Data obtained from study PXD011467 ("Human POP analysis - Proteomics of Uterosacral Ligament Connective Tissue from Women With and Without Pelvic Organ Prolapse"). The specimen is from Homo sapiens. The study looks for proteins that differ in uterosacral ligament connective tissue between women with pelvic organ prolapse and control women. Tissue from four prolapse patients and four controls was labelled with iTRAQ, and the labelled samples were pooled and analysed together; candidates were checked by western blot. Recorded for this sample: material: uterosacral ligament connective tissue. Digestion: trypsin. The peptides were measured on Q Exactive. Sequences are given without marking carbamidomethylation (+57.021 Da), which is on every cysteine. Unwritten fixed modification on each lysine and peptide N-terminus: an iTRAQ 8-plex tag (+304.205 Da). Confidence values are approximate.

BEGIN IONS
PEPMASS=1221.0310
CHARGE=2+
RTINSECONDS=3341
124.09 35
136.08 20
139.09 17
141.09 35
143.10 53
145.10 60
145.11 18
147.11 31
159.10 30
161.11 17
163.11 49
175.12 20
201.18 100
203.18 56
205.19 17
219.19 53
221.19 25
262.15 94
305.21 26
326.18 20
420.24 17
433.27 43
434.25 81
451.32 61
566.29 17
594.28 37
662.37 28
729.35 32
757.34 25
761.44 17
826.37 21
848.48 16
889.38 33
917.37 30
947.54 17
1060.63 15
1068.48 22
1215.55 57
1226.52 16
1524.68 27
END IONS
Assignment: ECYCPPDFPSALYCDSR, secure
Calculated mass: 2440.0441 Da | Precursor error: +1.4 ppm | Explained intensity: 37% | Bond coverage: 8 of 16 | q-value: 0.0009 | Protein's organism: Homo sapiens
Fragment assignments: 136.08 (immonium Y), 175.12 (y_1), 262.15 (y_2), 434.25 (b_1), 566.29 (a_2), 594.28 (b_2), 729.35 (a_3), 757.34 (b_3), 889.38 (a_4), 917.37 (b_4), 1068.48 (y_9), 1215.55 (y_10), 1226.52 (b_7), 1524.68 (y_13)